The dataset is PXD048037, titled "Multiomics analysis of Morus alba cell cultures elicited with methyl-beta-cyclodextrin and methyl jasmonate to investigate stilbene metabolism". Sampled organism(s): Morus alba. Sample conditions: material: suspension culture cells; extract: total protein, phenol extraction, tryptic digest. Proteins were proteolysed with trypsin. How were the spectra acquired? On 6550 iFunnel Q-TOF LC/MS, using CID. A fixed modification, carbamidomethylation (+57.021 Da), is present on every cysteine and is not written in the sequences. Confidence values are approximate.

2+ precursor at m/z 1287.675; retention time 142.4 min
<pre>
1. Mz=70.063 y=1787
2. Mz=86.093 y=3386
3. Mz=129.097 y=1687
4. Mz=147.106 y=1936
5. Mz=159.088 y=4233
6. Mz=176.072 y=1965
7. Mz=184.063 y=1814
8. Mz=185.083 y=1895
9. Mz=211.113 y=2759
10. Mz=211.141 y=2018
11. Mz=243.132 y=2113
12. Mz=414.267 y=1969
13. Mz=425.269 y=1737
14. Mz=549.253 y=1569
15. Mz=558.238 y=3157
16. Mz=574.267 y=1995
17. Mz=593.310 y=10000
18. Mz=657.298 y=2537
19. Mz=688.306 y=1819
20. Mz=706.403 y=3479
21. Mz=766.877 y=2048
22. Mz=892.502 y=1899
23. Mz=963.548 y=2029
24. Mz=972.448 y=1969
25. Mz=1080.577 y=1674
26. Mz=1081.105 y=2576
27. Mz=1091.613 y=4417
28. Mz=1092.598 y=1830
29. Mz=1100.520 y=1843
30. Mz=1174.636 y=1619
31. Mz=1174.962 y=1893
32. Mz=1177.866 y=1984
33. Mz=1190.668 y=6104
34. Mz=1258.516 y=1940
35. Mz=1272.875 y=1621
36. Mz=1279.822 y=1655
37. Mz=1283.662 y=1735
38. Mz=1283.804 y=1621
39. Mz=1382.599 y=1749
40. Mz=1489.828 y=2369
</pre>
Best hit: DIWPTTEEIAEVVQASVLPAMFK (90%)
PTMs: none | Theoretical neutral mass: 2573.3087 Da | Share of listed intensity explained: 39% | From protein: Aconitate hydratase (L484_001993, W9RLC6) | Location: 632-654
Ions assigned:
y5	593.31
y6	706.40
y8	892.50
y9	963.55
y10	1091.61
y11	1190.67
y14	1489.83
y20^2	1080.58
b8	972.45
b2-H2O	211.11
imm. P	70.06